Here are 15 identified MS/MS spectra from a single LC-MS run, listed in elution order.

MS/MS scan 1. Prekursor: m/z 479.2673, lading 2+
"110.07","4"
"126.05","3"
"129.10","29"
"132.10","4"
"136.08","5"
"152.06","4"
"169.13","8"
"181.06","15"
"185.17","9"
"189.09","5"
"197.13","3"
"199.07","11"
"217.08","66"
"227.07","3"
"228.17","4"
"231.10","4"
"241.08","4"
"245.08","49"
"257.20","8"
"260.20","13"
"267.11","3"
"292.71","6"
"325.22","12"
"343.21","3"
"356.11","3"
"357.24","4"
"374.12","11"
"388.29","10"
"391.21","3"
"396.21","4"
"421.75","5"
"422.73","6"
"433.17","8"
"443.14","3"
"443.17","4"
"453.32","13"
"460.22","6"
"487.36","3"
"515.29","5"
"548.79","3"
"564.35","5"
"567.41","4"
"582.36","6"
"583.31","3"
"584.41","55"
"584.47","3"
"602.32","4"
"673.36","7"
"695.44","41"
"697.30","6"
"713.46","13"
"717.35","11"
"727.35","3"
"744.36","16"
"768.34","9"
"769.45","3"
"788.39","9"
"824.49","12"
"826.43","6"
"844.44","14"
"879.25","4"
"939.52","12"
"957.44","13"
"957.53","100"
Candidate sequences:
1. DEEPVKKL (99%)
Modifications: none
Precursor mass error: +2.3 ppm
Protein's organism: Homo sapiens
Residues the ladder does not order: none
Fragment annotation: 132.10 [y1]; 260.20 [y2]; 388.29 [y3]; 487.36 [y4]; 584.41 [y5]; 292.71 [y5++]; 713.46 [y6]; 357.24 [y6++]; 421.75 [y7++]; 245.08 [b2]; 374.12 [b3]; 826.43 [b7]; 695.44 [y6-H2O]; 824.49 [y7-H2O]; 227.07 [b2-H2O]; 356.11 [b3-H2O]; 217.08 [a2]; 957.53 [precursor]; 169.13 [internal-PV-CO]; 197.13 [internal-PV]; 228.17 [internal-VK]; 257.20 [internal-KK]; 325.22 [internal-PVK]; 453.32 [internal-PVKK]

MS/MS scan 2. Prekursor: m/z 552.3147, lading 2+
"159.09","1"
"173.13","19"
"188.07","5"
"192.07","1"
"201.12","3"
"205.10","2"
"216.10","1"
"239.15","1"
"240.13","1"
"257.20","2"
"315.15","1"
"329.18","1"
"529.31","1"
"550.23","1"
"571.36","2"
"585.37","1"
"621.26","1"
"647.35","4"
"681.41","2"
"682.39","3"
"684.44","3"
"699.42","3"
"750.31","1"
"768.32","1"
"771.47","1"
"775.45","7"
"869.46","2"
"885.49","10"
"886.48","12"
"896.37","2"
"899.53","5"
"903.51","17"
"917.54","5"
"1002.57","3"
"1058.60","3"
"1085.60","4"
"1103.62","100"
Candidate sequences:
1. TVQKKVSQW (99%)
Modifications: none
Precursor mass error: +1.2 ppm
Protein's organism: Homo sapiens
Residues the ladder does not order: none
Fragment annotation: 205.10 [y1]; 647.35 [y5]; 775.45 [y6]; 903.51 [y7]; 1002.57 [y8]; 201.12 [b2]; 329.18 [b3]; 585.37 [b5]; 684.44 [b6]; 771.47 [b7]; 899.53 [b8]; 315.15 [y2-H2O]; 885.49 [y7-H2O]; 886.48 [y7-NH3]; 173.13 [a2]; 1103.62 [precursor]; 159.09 [Imm-W]

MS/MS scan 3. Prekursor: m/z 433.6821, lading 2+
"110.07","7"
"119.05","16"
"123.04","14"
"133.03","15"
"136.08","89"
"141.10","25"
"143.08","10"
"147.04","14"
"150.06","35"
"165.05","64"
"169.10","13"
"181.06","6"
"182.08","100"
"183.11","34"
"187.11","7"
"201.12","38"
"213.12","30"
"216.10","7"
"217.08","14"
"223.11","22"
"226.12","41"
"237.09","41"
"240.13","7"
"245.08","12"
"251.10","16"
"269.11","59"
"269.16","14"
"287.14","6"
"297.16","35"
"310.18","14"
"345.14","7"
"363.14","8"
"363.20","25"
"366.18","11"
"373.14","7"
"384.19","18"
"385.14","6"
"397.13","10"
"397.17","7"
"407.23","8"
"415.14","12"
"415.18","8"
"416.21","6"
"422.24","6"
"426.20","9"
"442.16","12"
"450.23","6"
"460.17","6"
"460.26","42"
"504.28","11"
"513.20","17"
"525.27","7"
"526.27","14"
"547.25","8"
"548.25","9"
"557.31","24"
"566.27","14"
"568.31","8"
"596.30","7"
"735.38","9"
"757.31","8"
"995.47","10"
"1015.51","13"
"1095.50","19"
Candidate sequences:
1. DEQSAVSM (90%)
Modifications: none
Precursor mass error: +1.0 ppm
Protein's organism: Homo sapiens
Residues the ladder does not order: D1-E2, A5-V6
Fragment annotation: 150.06 [y1]; 237.09 [y2]; 245.08 [b2]; 373.14 [b3]; 460.17 [b4]; 442.16 [b4-H2O]; 513.20 [b5-H2O]; 217.08 [a2]

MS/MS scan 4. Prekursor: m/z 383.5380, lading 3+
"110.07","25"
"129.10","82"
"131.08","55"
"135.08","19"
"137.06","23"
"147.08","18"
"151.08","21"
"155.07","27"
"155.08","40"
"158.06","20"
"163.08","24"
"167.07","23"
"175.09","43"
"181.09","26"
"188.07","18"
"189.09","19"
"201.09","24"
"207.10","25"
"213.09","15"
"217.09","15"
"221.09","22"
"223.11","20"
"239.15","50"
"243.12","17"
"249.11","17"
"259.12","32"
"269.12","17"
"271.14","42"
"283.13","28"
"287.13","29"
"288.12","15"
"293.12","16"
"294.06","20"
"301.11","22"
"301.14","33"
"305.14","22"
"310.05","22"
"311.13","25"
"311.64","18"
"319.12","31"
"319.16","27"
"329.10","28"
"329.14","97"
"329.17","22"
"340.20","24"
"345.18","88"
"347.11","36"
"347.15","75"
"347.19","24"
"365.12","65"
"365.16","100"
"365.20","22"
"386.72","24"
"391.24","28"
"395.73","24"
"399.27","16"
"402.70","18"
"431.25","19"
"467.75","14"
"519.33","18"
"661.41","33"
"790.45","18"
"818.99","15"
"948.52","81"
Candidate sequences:
1. AESAEAAKKML (90%)
Modifications: none
Precursor mass error: +1.3 ppm
Protein's organism: Homo sapiens
Residues the ladder does not order: A1-E2, K9-L11
Fragment annotation: 391.24 [y3]; 519.33 [y4]; 661.41 [y6]; 790.45 [y7]; 395.73 [y7++]; 431.25 [y8++]; 948.52 [y9]; 201.09 [b2]; 288.12 [b3]; 386.72 [y7-H2O++]

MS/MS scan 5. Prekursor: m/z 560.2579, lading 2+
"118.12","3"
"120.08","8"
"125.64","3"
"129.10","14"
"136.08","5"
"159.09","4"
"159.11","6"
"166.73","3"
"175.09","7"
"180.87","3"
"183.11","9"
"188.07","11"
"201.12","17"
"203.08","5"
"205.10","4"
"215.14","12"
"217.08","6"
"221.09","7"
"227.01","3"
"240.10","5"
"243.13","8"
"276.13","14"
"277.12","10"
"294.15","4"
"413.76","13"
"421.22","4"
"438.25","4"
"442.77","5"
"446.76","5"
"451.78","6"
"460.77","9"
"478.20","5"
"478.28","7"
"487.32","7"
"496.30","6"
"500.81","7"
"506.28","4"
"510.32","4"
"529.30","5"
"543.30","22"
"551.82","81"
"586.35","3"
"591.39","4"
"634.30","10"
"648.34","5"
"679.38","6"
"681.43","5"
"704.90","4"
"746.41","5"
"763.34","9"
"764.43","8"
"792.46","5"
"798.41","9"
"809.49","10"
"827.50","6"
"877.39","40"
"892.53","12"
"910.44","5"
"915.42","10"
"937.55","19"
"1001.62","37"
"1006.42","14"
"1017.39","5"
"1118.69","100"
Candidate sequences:
1. IENEGRSEW (99%)
Modifications: none
Precursor mass error: +1.8 ppm
Protein's organism: Homo sapiens
Residues the ladder does not order: G5-E8
Fragment annotation: 205.10 [y1]; 634.30 [y5]; 763.34 [y6]; 877.39 [y7]; 1006.42 [y8]; 243.13 [b2]; 915.42 [b8]; 215.14 [a2]; 159.09 [Imm-W]

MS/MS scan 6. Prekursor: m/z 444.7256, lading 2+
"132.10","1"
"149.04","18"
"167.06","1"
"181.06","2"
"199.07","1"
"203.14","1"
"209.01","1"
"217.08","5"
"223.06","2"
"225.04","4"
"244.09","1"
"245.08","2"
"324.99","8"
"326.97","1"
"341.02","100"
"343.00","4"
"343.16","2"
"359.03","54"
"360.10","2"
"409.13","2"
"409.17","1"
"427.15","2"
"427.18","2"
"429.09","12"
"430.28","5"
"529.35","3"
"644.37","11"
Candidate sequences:
1. DEDVARAI (90%)
Modifications: none
Precursor mass error: +2.0 ppm
Protein's organism: Homo sapiens
Residues the ladder does not order: D1-E2, A5-R6
Fragment annotation: 132.10 [y1]; 203.14 [y2]; 430.28 [y4]; 529.35 [y5]; 644.37 [y6]; 245.08 [b2]; 360.10 [b3]; 217.08 [a2]

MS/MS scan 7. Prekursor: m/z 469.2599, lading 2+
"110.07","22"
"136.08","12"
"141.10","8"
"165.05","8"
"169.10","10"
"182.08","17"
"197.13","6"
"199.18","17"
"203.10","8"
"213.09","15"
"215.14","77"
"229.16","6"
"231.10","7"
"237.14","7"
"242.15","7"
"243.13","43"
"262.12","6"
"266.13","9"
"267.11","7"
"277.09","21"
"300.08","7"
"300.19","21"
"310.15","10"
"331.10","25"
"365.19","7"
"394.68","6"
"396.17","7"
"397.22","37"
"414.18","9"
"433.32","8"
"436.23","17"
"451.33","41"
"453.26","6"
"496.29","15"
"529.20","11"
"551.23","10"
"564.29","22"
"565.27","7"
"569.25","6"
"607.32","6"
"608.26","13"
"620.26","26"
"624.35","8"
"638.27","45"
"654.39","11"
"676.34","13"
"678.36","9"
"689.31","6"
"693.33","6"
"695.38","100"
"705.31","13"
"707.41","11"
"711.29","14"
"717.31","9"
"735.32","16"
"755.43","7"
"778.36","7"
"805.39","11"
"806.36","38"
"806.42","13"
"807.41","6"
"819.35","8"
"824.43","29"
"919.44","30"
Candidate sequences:
1. LEAQVHQL (99%)
Modifications: none
Precursor mass error: +2.5 ppm
Protein's organism: Homo sapiens
Residues the ladder does not order: none
Fragment annotation: 397.22 [y3]; 496.29 [y4]; 624.35 [y5]; 695.38 [y6]; 824.43 [y7]; 243.13 [b2]; 678.36 [b6]; 806.42 [b7]; 242.15 [y2-H2O]; 607.32 [y5-NH3]; 807.41 [y7-NH3]; 215.14 [a2]; 365.19 [internal-QVH]; 436.23 [internal-AQVH]; 110.07 [Imm-H]

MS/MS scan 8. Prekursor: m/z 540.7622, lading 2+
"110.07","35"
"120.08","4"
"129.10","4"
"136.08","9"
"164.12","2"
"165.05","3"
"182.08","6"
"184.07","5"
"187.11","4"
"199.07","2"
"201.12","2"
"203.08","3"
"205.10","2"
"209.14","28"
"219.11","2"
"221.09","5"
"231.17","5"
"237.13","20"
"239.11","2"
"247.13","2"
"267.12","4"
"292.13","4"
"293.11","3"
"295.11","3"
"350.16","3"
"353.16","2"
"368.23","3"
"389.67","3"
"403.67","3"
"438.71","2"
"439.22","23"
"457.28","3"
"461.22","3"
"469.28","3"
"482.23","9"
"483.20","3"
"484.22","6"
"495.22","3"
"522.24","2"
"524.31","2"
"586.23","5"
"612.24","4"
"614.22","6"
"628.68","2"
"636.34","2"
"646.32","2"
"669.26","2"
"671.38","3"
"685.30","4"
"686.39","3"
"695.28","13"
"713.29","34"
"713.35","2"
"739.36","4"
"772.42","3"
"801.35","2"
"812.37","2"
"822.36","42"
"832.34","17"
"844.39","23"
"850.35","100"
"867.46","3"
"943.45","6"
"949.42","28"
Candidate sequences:
1. HVMDETHVI (99%)
Modifications: none
Precursor mass error: +2.7 ppm
Protein's organism: Homo sapiens
Residues the ladder does not order: M3-D4
Fragment annotation: 231.17 [y2]; 368.23 [y3]; 469.28 [y4]; 844.39 [y7]; 943.45 [y8]; 237.13 [b2]; 483.20 [b4]; 612.24 [b5]; 713.29 [b6]; 850.35 [b7]; 949.42 [b8]; 350.16 [b3-H2O]; 695.28 [b6-H2O]; 832.34 [b7-H2O]; 209.14 [a2]; 685.30 [a6]; 822.36 [a7]; 239.11 [internal-TH]; 110.07 [Imm-H]
Another precursor seems to contribute: DVKGGTLTQY, charge 2, m/z 541.28; its peaks: 182.08 [y1]; 671.38 [b7]; 739.36 [y7]; 772.42 [b8]; 867.46 [y8]

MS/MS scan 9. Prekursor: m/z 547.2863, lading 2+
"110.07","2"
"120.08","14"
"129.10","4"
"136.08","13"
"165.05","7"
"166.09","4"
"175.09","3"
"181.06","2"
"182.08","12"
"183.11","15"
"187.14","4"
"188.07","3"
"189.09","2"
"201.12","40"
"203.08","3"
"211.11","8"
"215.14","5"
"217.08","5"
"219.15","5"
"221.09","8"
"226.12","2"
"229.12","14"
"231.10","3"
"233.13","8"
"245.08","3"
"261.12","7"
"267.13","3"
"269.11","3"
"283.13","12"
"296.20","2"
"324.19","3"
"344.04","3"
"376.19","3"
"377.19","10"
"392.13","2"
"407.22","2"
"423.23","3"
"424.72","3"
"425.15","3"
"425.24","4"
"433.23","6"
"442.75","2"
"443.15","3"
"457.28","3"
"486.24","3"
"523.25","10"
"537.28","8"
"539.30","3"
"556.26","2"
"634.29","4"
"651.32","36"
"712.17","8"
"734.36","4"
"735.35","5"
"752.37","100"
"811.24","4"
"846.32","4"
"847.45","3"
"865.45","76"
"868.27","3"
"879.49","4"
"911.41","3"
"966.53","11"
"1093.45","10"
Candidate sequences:
1. EVITNNRTF (99%)
Modifications: none
Precursor mass error: +1.5 ppm
Protein's organism: Homo sapiens
Residues the ladder does not order: E1-V2
Fragment annotation: 166.09 [y1]; 267.13 [y2]; 423.23 [y3]; 537.28 [y4]; 651.32 [y5]; 752.37 [y6]; 865.45 [y7]; 433.23 [y7++]; 229.12 [b2]; 634.29 [y5-NH3]; 734.36 [y6-H2O]; 735.35 [y6-NH3]; 424.72 [y7-NH3++]; 211.11 [b2-H2O]; 324.19 [b3-H2O]; 425.24 [b4-H2O]; 201.12 [a2]; 187.14 [internal-IT-CO]; 215.14 [internal-IT]; 486.24 [internal-TNNR]; 120.08 [Imm-F]

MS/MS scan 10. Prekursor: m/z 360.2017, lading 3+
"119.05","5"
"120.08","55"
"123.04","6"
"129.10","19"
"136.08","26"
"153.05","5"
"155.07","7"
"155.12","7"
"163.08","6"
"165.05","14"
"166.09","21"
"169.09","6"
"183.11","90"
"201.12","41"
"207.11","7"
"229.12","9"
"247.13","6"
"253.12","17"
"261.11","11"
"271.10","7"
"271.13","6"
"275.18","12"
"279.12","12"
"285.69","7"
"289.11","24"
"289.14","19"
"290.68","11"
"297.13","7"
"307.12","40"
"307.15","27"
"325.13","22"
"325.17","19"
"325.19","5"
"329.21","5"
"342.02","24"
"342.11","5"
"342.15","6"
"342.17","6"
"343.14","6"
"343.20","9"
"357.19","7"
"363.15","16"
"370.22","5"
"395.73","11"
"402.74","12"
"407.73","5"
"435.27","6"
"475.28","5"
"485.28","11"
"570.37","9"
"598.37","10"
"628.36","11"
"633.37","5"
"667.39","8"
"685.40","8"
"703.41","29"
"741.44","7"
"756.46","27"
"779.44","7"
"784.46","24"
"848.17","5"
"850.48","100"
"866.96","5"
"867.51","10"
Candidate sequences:
1. EVAERKLSF (99%)
Modifications: none
Precursor mass error: +1.3 ppm
Protein's organism: Homo sapiens
Residues the ladder does not order: E4-L7
Fragment annotation: 166.09 [y1]; 253.12 [y2]; 779.44 [y6]; 850.48 [y7]; 475.28 [y8++]; 229.12 [b2]; 633.37 [y5-NH3]; 201.12 [a2]; 357.19 [internal-AER]; 485.28 [internal-AERK]; 120.08 [Imm-F]

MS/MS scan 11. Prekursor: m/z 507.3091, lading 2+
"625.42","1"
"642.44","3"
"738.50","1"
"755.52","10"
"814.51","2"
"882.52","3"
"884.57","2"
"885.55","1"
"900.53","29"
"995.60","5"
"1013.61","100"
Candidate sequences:
1. EEIRVVRL (90%)
Modifications: none
Precursor mass error: +0.7 ppm
Protein's organism: Homo sapiens
Residues the ladder does not order: R4-R7
Fragment annotation: 642.44 [y5]; 755.52 [y6]; 884.57 [y7]; 882.52 [b7]; 625.42 [y5-NH3]; 738.50 [y6-NH3]; 1013.61 [precursor]

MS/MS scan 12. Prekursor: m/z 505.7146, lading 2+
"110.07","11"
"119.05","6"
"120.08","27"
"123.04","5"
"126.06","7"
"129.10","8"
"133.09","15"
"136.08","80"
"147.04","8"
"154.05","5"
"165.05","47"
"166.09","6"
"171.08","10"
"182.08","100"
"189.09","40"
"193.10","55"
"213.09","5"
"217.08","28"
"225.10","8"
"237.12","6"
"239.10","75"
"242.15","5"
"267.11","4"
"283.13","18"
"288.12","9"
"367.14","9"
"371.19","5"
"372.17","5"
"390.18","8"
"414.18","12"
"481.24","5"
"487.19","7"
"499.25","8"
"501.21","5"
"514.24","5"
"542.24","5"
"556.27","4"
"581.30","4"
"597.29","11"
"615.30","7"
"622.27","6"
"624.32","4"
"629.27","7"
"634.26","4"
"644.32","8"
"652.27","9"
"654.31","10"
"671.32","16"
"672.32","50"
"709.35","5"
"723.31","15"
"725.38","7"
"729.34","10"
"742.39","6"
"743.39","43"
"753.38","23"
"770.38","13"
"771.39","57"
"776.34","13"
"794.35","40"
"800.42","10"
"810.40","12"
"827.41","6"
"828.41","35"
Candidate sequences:
1. SEAAFDHSF (99%)
Modifications: none
Precursor mass error: +0.5 ppm
Protein's organism: Homo sapiens
Residues the ladder does not order: S1-E2, F5-D6, H7-S8
Fragment annotation: 166.09 [y1]; 390.18 [y3]; 652.27 [y5]; 723.31 [y6]; 794.35 [y7]; 217.08 [b2]; 288.12 [b3]; 372.17 [y3-H2O]; 487.19 [y4-H2O]; 634.26 [y5-H2O]; 776.34 [y7-H2O]; 189.09 [a2]; 110.07 [Imm-H]; 120.08 [Imm-F]
Another precursor seems to contribute: FEHSLGVGY, charge 2, m/z 504.74; its peaks: 182.08 [y1]; 239.10 [y2]; 414.18 [b3]; 501.21 [b4]; 671.32 [b6]; 770.38 [b7]; 827.41 [b8]

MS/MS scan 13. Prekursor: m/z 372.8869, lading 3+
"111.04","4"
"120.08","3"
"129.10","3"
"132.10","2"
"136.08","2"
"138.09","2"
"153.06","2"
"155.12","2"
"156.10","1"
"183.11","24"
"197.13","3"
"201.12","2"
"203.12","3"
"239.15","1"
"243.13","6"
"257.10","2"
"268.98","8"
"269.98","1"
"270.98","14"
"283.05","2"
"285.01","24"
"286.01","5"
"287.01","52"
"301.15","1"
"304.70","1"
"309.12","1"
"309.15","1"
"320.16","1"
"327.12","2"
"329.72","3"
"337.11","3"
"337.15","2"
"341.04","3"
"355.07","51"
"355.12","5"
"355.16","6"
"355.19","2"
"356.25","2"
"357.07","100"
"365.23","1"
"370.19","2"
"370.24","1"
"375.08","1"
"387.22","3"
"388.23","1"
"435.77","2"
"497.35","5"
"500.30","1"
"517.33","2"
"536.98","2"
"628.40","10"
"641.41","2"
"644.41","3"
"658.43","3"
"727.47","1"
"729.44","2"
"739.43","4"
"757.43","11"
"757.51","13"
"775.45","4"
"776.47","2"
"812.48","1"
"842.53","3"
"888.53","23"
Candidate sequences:
1. EVMVRIKEL (90%)
Modifications: none
Precursor mass error: +1.4 ppm
Protein's organism: Homo sapiens
Residues the ladder does not order: E1-V2, M3-V4, R5-E8
Fragment annotation: 132.10 [y1]; 658.43 [y5]; 329.72 [y5++]; 888.53 [y7]; 243.13 [y2-H2O]; 641.41 [y5-NH3]; 370.24 [y6-H2O++]; 435.77 [y7-H2O++]; 201.12 [a2]

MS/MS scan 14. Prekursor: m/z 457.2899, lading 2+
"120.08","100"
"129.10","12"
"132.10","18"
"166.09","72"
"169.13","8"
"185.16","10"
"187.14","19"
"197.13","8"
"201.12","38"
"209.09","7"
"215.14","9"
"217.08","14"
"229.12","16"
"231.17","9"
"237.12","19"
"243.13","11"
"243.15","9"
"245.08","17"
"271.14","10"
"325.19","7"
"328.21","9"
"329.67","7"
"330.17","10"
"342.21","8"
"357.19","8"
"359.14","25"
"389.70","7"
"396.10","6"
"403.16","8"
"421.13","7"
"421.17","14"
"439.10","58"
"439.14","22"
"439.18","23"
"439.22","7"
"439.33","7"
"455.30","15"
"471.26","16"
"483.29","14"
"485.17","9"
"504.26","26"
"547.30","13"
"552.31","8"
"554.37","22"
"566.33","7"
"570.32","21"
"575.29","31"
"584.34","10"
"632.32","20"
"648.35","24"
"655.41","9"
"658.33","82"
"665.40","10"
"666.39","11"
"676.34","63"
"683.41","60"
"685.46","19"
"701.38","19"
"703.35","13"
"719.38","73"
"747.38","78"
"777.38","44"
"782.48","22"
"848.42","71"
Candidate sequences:
1. VENKVLVL (99%)
Modifications: none
Precursor mass error: +0.9 ppm
Protein's organism: Homo sapiens
Residues the ladder does not order: V1-E2, N3-K4
Fragment annotation: 132.10 [y1]; 231.17 [y2]; 685.46 [y6]; 229.12 [b2]; 471.26 [b4]; 570.32 [b5]; 683.41 [b6]; 782.48 [b7]; 552.31 [b5-H2O]; 665.40 [b6-H2O]; 666.39 [b6-NH3]; 201.12 [a2]; 655.41 [a6]

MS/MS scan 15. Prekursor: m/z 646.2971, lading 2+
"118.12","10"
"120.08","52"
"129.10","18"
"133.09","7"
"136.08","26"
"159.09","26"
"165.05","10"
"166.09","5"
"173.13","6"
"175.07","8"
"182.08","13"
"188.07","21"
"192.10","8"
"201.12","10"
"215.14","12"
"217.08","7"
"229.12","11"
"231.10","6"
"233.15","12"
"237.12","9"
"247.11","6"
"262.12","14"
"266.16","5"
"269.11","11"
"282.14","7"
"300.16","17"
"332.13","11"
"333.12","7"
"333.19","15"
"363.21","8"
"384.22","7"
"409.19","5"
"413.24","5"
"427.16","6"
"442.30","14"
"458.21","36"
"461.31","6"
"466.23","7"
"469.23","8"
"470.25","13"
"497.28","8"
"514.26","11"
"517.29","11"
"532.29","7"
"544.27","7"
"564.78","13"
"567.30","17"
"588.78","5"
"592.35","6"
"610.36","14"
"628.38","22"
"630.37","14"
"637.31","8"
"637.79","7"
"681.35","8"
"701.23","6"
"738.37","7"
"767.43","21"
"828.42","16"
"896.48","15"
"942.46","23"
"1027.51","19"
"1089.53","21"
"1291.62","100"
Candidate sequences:
1. DSFNFNPHKW (99%)
Modifications: none
Precursor mass error: +1.1 ppm
Protein's organism: Homo sapiens
Residues the ladder does not order: K9-W10
Fragment annotation: 333.19 [y2]; 470.25 [y3]; 567.30 [y4]; 681.35 [y5]; 828.42 [y6]; 942.46 [y7]; 1089.53 [y8]; 588.78 [y9++]; 332.13 [b3-H2O]; 175.07 [a2]; 637.79 [precursor-NH3++]; 363.21 [internal-PHK]; 409.19 [internal-FNF]; 120.08 [Imm-F]; 159.09 [Imm-W]
Another precursor seems to contribute: YTMEHIRVGW, charge 2, m/z 646.32; its peaks: 262.12 [y2]; 517.29 [y4]; 630.37 [y5]; 767.43 [y6]; 896.48 [y7]; 1027.51 [y8]

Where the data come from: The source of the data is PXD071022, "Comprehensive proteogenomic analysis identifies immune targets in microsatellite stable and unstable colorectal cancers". Sample species: Homo sapiens. Experimental condition: material: primary tumor tissue (large intestine); clinical group: colorectal adenocarcinoma; extract: HLA class I peptides (W6/32 immunoprecipitation). The peptides went into the measurement without being digested by a protease. Run on Orbitrap Ascend.